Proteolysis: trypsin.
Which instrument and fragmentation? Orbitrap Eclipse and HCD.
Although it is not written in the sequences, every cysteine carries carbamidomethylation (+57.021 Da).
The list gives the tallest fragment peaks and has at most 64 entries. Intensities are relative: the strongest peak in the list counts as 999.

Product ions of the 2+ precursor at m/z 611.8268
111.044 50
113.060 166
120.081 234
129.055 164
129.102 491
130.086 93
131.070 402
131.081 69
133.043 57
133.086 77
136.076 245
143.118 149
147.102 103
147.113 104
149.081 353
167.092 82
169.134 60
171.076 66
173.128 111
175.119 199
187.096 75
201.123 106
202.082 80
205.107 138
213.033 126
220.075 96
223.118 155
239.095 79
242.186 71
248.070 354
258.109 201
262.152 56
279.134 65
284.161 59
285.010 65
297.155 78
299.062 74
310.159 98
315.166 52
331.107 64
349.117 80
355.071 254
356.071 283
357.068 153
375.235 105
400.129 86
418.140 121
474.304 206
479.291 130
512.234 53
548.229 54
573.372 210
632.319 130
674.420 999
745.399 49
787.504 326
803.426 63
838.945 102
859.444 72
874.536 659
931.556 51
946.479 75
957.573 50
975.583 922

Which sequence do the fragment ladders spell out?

Precursor m/z 611.8268, charge 2+, neutral mass 1221.639 Da.

Take water plus a proton (19.018) as the start and read the y series from the C-terminus:
y1 175.119: +156.101 = R
y3 375.235: +200.116 = possibly L/I + S, or T + V (order not shown)
y4 474.304: +99.069 = V
y5 573.372: +99.068 = V
y6 674.420: +101.048 = T
y7 787.504: +113.084 = L/I
y8 874.536: +87.032 = S
y9 975.583: +101.047 = T
Interval from the last y ion to the full peptide (MH+): 247.06 = possibly C(+57.02) + S (order not shown)

b series, N-terminal residue first, counted from a proton (1.007):
b2 248.070: +247.063 = possibly C(+57.02) + S (order not shown)
b3 349.117: +101.047 = T

Putting the steps together: [gap 247.063]TSLTVV[gap 200.116]R. This is not a full sequence. Any L could be I.

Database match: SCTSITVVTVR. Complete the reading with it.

247.063 = SC[Carbamidomethyl] (calculated 247.063)
200.116 = TV (calculated 200.116)
The peptide's calculated mass is 1221.639 Da.

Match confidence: 0.99
Peak annotations: 133.043 is imm C(cam), 173.128 is int. SI-CO, 175.119 is y1+, 201.123 is int. SI, 220.075 is a2+, 248.070 is b2+, 331.107 is b3-H2O+, 349.117 is b3+, 375.235 is y3+, 418.140 is b4-H2O+, 474.304 is y4+, 479.291 is y9-H2O++, 573.372 is y5+, 674.420 is y6+, 787.504 is y7+, 874.536 is y8+, 957.573 is y9-H2O+, 975.583 is y9+